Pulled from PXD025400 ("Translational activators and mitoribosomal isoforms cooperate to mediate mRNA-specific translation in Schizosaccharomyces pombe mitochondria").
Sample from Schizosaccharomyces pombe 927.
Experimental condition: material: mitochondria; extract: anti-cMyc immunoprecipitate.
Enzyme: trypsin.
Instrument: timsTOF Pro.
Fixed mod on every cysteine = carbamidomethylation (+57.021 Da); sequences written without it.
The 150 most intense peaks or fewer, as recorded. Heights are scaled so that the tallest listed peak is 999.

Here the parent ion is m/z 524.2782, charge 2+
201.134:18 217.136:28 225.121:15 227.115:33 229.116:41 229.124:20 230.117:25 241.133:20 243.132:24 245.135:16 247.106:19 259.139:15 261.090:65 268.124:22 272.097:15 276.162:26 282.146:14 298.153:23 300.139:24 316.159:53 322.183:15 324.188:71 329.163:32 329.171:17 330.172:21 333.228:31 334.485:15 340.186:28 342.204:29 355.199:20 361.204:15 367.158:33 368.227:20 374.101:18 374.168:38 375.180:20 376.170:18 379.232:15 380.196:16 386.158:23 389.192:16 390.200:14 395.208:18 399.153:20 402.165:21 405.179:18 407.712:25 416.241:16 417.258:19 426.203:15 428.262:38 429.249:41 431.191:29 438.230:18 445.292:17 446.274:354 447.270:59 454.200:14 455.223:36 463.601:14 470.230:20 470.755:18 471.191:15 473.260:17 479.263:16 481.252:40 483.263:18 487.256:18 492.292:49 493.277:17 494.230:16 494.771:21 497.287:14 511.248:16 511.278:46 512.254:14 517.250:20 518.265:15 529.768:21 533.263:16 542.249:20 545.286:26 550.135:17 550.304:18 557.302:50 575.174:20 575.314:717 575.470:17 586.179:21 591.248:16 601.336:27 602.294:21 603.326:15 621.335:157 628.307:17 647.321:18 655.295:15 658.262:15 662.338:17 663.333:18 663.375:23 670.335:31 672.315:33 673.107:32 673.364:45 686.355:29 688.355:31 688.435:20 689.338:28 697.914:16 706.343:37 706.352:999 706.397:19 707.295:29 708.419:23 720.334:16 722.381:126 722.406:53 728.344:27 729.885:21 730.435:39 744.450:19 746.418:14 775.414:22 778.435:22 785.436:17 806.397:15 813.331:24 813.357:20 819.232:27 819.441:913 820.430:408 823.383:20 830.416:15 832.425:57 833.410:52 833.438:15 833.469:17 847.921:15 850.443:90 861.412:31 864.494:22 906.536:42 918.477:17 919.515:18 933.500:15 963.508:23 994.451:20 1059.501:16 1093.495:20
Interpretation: EVLMEIGTR
Estimated confidence: secure
Other candidates: n/a
Formula: C44H78N12O15S | Monoisotopic mass: 1046.5430 Da | Bond coverage: 5 of 8 | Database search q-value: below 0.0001 | From protein: Eukaryotic translation initiation factor 4E-1 (tif451, P78954) | Location: 175-183 | Neutral mass: 1046.542 Da | Order not shown by the fragments: E1-V2, I6-G7, T8-R9
Fragment annotation: y2 = 276.162; y4 = 446.274; y5 = 575.314; y6 = 706.352; y7 = 819.441; b2 = 229.116; b3 = 342.204; b5 = 602.294; y2-NH3 = 259.139; y3-NH3 = 316.159; y4-H2O = 428.262; y4-NH3 = 429.249; y5-H2O = 557.302; y6-H2O = 688.355; y6-NH3 = 689.338; b3-H2O = 324.188; internal EI = 243.132; internal ME = 261.090; internal LMEI = 487.256